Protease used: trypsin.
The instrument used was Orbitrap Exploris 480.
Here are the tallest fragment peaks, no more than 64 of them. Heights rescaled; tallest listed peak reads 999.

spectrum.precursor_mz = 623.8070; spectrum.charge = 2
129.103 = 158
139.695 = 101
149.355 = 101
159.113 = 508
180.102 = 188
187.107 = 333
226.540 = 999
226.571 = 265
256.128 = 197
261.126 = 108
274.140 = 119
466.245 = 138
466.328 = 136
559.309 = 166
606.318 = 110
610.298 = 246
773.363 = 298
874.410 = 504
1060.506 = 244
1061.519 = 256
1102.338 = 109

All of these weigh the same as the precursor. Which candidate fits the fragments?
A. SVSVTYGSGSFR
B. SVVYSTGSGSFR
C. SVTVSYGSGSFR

Answer: A

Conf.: secure
Peak labels: a(2) (159.11); b(2) (187.11); b(3)-H2O (256.13); b(3) (274.14); y(4) (466.25); y(6) (610.30); y(7) (773.36); y(8) (874.41); y(10) (1060.51); y(10) 13C (1061.52)